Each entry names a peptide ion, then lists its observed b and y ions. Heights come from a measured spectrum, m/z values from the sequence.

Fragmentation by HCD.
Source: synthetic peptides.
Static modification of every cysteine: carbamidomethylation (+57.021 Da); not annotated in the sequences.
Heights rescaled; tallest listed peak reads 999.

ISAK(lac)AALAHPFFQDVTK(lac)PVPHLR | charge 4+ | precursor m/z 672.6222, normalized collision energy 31
175.119(134) = y(1)
201.123(142) = b(2)
261.661(69) = y(4)(2+)
272.160(142) = b(3)
288.203(77) = y(2)
359.722(43) = y(6)(2+)
459.780(54) = y(7)(2+)
468.269(10) = b(9)(2+)
472.277(90) = b(4)
522.315(498) = y(4)
590.330(36) = b(11)(2+)
614.351(73) = b(6)
621.383(44) = y(5)
663.864(230) = b(12)(2+)
718.436(999) = y(6)
727.435(36) = b(7)
727.893(30) = b(13)(2+)
785.407(84) = b(14)(2+)
798.472(4) = b(8)
876.975(11) = y(14)(2+)
885.465(42) = b(16)(2+)
918.552(101) = y(7)
935.531(41) = b(9)
945.505(20) = y(15)(2+)
981.023(5) = y(16)(2+)
985.523(9) = b(17)(2+)
1019.600(71) = y(8)
1037.565(19) = y(17)(2+)
1073.084(13) = y(18)(2+)
1108.602(4) = y(19)(2+)
1118.668(6) = y(9)
1233.695(11) = y(10)
1361.754(3) = y(11)
1569.806(5) = b(14)
1752.943(21) = y(14)

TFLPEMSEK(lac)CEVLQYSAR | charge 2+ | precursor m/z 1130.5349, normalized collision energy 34
175.119(970) = y(1)
246.156(95) = y(2)
249.123(999) = b(2)
333.188(336) = y(3)
362.207(131) = b(3)
496.251(304) = y(4)
624.310(322) = y(5)
737.394(505) = y(6)
836.462(177) = y(7)
965.505(253) = y(8)

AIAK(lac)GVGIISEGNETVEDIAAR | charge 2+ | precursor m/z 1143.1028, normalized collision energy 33
175.119(999) = y(1)
185.128(209) = b(2)
317.193(253) = y(3)
430.277(721) = y(4)
513.303(148) = b(5)
545.304(187) = y(5)
782.477(185) = b(8)
874.463(221) = y(8)
1174.570(537) = y(11)
1303.612(183) = y(12)
1390.645(987) = y(13)
1503.729(932) = y(14)
1673.834(567) = y(16)
1829.924(222) = y(18)

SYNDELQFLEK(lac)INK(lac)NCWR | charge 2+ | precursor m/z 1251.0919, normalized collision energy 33
175.119(999) = y(1)
251.103(372) = b(2)
361.198(370) = y(2)
365.146(128) = b(3)
480.173(346) = b(4)
609.215(308) = b(5)
635.272(568) = y(4)
722.299(97) = b(6)
997.426(180) = b(8)

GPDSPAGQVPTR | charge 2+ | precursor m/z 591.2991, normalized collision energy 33
155.081(13) = b(2)
175.119(263) = y(1)
270.108(13) = b(3)
454.193(176) = b(5)
525.230(517) = b(6)
582.252(296) = b(7)
600.346(209) = y(5)
657.368(999) = y(6)
728.405(270) = y(7)

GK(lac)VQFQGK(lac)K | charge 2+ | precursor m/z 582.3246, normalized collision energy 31
147.113(207) = y(1)
258.145(999) = b(2)
340.192(20) = y(5)(2+)
347.229(62) = y(2)
357.213(181) = b(3)
404.222(9) = y(6)(2+)
404.250(210) = y(3)
409.214(3) = b(7)(2+)
453.756(13) = y(7)(2+)
485.272(32) = b(4)
532.309(107) = y(4)
553.814(23) = y(8)(2+)
632.340(23) = b(5)
679.377(280) = y(5)
760.399(20) = b(6)
807.436(364) = y(6)
817.420(7) = b(7)
906.504(473) = y(7)

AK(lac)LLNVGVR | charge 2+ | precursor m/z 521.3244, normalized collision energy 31
175.119(229) = y(1)
272.160(639) = b(2)
274.187(14) = y(2)
331.209(104) = y(3)
356.224(4) = b(6)(2+)
385.245(93) = b(3)
430.277(77) = y(4)
485.806(26) = y(8)(2+)
498.329(15) = b(4)
544.320(195) = y(5)
612.372(2) = b(5)
657.404(444) = y(6)
770.488(999) = y(7)
970.604(17) = y(8)

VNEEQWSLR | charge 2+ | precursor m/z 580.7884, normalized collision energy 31
175.119(943) = y(1)
214.119(814) = b(2)
288.203(226) = y(2)
343.161(215) = b(3)
375.235(626) = y(3)
472.204(66) = b(4)
474.233(95) = y(7)(2+)
531.254(68) = y(8)(2+)
561.314(626) = y(4)
689.373(827) = y(5)
786.342(52) = b(6)
818.416(589) = y(6)
873.374(16) = b(7)
947.458(999) = y(7)
1061.501(514) = y(8)

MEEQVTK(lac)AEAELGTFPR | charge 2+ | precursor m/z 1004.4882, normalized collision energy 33
175.119(201) = y(1)
261.090(323) = b(2)
272.172(176) = y(2)
390.133(190) = b(3)
419.240(89) = y(3)
518.192(162) = b(4)
577.309(249) = y(5)
617.260(85) = b(5)
690.393(279) = y(6)
819.436(153) = y(7)
890.473(353) = y(8)
1019.516(519) = y(9)
1090.553(728) = y(10)
1290.669(482) = y(11)
1391.717(999) = y(12)
1490.785(209) = y(13)

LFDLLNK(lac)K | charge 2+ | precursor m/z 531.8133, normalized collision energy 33
147.113(141) = y(1)
261.160(273) = b(2)
347.229(306) = y(2)
376.187(369) = b(3)
461.272(438) = y(3)
489.271(35) = b(4)
574.356(382) = y(4)
687.440(309) = y(5)
802.467(999) = y(6)
949.535(359) = y(7)

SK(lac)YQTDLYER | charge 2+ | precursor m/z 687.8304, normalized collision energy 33
175.119(207) = y(1)
288.155(481) = b(2)
304.162(44) = y(2)
451.219(125) = b(3)
467.225(78) = y(3)
544.256(20) = y(8)(2+)
580.309(216) = y(4)
644.314(48) = y(9)(2+)
695.336(124) = y(5)
796.384(328) = y(6)
908.436(15) = b(7)
924.442(380) = y(7)
1071.499(9) = b(8)
1087.505(999) = y(8)

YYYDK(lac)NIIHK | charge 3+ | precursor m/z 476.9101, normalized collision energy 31
147.113(999) = y(1)
199.132(21) = y(3)(2+)
255.674(38) = y(4)(2+)
284.172(916) = y(2)
327.134(402) = b(2)
397.256(568) = y(3)
412.753(224) = y(6)(2+)
470.267(243) = y(7)(2+)
510.340(279) = y(4)
551.798(910) = y(8)(2+)
605.224(44) = b(4)
624.383(400) = y(5)
633.330(145) = y(9)(2+)
805.340(37) = b(5)
824.499(339) = y(6)
919.383(45) = b(6)
939.526(619) = y(7)
1032.467(9) = b(7)
1102.589(99) = y(8)

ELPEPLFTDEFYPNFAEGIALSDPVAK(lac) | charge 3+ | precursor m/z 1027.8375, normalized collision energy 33
110.071(8) = y(1)(2+)
243.134(29) = b(2)
340.187(167) = b(3)
389.239(29) = y(3)
486.292(999) = y(4)
493.282(20) = y(9)(2+)
872.472(112) = y(8)
985.556(41) = y(9)

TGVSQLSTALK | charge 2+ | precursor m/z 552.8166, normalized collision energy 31
147.113(736) = y(1)
159.076(645) = b(2)
258.145(403) = b(3)
260.197(228) = y(2)
331.234(128) = y(3)
345.177(127) = b(4)
424.248(47) = y(8)(2+)
432.282(101) = y(4)
502.293(45) = y(10)(2+)
519.314(356) = y(5)
586.320(37) = b(6)
632.398(386) = y(6)
760.456(237) = y(7)
845.436(6) = b(9)
847.488(999) = y(8)
946.557(75) = y(9)
1003.578(70) = y(10)